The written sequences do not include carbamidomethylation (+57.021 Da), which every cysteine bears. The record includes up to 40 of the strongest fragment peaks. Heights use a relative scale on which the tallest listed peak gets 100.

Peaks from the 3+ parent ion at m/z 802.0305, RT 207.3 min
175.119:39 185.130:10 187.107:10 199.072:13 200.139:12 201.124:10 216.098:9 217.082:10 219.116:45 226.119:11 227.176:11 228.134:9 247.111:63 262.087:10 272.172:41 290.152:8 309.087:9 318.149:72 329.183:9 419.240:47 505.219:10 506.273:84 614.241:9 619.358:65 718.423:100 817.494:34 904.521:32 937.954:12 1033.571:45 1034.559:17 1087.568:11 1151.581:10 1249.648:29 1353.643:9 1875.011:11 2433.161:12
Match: M[+15.9949]VAWSSSENM[+15.9949]SEESVVLSFPR (98%)
PTMs: oxidation on M1 and oxidation on M10
Molecular formula: C102H158N26O37S2
Explained intensity: 81%
Bond coverage: 12 of 20
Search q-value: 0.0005
Assigned peaks: y1 175.119; y2 272.172; y3 419.240; y4 506.273; y5 619.358; y6 718.423; y7 817.494; y8 904.521; y9 1033.571; y11 1249.648; b2 247.111; b3 318.149; a2 219.116; a3 290.152; int(SV) 187.107; int(SE-H2O) 199.072; int(LS) 201.124; int(SE) 217.082; int(NM[+15.9949]) 262.087

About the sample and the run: The peptides result from digestion with trypsin. The experiment used Q Exactive as its mass spectrometer.